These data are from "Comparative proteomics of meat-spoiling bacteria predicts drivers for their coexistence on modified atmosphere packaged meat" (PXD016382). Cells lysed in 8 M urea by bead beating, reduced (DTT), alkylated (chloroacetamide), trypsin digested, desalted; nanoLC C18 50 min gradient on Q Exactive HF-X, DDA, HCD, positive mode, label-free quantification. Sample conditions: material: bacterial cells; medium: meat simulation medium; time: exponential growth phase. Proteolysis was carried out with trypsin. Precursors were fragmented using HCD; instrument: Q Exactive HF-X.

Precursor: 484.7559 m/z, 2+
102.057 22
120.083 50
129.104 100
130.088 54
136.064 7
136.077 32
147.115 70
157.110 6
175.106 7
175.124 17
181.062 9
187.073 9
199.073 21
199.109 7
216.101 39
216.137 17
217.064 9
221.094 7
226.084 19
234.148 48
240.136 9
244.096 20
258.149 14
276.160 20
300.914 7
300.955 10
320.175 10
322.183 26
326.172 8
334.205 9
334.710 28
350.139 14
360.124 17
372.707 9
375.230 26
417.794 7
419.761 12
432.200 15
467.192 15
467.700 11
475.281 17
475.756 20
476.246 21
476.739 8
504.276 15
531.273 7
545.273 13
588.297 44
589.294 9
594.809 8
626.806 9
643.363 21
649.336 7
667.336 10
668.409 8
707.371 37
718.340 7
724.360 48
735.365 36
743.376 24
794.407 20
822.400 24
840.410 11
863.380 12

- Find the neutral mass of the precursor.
  First m/z − 1.00728, then × 2: 967.497 Da.

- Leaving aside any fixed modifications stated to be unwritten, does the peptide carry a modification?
  Negative.

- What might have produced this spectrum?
  #1 RYPNGFSK	99%

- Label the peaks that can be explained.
  F immonium 120.083, y1-H2O+ 129.104, y1-NH3+ 130.088, Y immonium 136.077, y1+ 147.115, y2-H2O+ 216.137, y2+ 234.148, b2+ 320.175, precursor-H2O++ 475.756, precursor-NH3++ 476.246, b4+ 531.273, b5+ 588.297, y6+ 649.336, a6+ 707.371, b6-NH3+ 718.340, b6+ 735.365, a7+ 794.407, b7+ 822.400

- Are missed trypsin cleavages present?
  1, after R1.

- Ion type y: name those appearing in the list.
  y1, y2 and y6.